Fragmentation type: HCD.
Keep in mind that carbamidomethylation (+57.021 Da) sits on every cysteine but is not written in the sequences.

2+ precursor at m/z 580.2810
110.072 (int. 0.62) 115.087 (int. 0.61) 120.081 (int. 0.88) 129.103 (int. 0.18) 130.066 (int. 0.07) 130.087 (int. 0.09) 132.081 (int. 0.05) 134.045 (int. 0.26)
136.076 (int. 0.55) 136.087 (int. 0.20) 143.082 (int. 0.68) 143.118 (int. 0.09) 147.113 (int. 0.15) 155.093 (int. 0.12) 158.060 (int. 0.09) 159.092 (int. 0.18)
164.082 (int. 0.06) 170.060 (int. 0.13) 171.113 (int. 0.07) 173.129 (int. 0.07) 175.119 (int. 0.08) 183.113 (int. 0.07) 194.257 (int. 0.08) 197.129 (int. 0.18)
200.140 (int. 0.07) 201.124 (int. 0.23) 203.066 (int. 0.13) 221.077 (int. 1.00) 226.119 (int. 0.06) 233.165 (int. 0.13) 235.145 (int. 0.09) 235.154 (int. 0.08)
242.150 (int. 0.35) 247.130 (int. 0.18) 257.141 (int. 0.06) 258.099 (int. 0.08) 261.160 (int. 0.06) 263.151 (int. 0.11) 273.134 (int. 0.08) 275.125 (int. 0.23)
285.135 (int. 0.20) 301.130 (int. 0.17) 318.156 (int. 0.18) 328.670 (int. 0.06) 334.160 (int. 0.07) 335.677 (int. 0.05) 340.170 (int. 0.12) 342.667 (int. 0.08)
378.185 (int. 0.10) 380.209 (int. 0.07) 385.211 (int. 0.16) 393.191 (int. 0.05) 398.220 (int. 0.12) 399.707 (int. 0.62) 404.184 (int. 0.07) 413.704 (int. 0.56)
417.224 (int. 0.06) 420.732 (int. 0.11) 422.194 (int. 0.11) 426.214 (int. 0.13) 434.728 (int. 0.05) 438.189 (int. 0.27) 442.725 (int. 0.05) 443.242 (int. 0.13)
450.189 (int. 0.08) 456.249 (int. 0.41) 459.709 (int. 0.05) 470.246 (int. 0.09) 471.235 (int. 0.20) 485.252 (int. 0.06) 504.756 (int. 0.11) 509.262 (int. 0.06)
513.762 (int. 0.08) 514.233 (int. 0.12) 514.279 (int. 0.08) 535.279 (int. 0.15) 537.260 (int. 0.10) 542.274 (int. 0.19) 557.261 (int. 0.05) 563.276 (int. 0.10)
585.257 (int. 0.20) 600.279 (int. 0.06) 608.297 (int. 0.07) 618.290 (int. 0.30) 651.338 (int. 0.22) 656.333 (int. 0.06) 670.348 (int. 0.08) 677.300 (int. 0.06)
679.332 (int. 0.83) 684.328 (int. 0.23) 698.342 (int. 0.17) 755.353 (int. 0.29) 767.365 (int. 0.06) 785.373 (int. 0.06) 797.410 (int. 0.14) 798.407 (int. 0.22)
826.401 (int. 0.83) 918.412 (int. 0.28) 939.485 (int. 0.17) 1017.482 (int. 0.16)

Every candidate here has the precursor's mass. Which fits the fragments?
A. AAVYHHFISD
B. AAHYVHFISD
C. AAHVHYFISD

A, AAVYHHFISD. Matching b and y ions: 18 for A, 14 for B and 12 for C.

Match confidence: 99%
Peaks accounted for:
ion	m/z
y1	134.045
y2	221.077
y3	334.160
y5	618.290
y6	755.353
y7	918.412
y7++	459.709
y8	1017.482
b2	143.082
b3	242.150
b5	542.274
b6	679.332
b6++	340.170
b7	826.401
b7++	413.704
b8	939.485
b8++	470.246
b9++	513.762
y2-H2O	203.066
y5-H2O	600.279
b9-H2O++	504.756
a2	115.087
a5	514.279
a6	651.338
a7	798.407
internal AV-CO	143.118
internal AV	171.113
internal IS-CO	173.129
internal IS-H2O	183.113
internal IS	201.124
internal FI-CO	233.165
internal HH-CO	247.130
internal HF-CO	257.141
internal FI	261.160
internal YH-CO	273.134
internal HH	275.125
internal HF	285.135
internal YH	301.130
internal HFI	398.220
internal HHF	422.194
internal YHH	438.189
internal AVYH	471.235
internal HFIS	485.252
internal HHFI	535.279
internal VYHH	537.260
internal YHHF	585.257
imm(H)	110.072
imm(F)	120.081
imm(Y)	136.076